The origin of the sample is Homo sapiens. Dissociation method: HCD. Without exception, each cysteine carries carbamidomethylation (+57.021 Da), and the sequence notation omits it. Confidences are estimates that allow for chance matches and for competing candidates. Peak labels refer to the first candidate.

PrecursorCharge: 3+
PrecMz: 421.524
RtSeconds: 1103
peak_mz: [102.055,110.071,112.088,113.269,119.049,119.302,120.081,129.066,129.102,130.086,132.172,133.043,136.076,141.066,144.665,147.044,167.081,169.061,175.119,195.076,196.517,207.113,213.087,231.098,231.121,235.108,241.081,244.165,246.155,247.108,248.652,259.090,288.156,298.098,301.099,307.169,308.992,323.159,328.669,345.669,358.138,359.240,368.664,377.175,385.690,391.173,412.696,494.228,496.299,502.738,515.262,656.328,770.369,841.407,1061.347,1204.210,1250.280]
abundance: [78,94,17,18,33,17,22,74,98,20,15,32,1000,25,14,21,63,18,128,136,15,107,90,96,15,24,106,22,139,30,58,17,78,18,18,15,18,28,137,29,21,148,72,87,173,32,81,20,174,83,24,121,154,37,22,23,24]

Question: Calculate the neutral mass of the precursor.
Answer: Result 1261.550 Da; calc: (m/z − 1.00728) × 3.

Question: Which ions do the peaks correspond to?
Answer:
102.055: a1
110.071: immonium H
112.088: immonium R-NH3
133.043: immonium C(cam)
136.076: immonium Y
175.119: y1
207.113: internal YA-CO
231.098: a2
235.108: internal YA
241.081: b2-H2O
246.155: y2
248.652: y4 2+
259.090: b2
298.098: internal CH
328.669: y5 2+
359.240: y3
377.175: y6-NH3 2+
385.690: y6 2+
412.696: y7-NH3 2+
494.228: y8-NH3 2+
496.299: y4
502.738: y8 2+
656.328: y5
770.369: y6
841.407: y7

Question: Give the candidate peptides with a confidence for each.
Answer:
#1 EEYANCHLAR 99%

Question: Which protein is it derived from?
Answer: Serotransferrin (TF, P02787), residues 591 to 600.

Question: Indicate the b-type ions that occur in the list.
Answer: b2.

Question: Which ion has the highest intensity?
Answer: The peak at m/z 136.076 is the ion immonium Y, which here means the immonium ion of tyrosine.

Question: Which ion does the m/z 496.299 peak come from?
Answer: Ion: y4. m/z: 496.299. Corresponds to the last 4 residues (HLAR), charge 1+.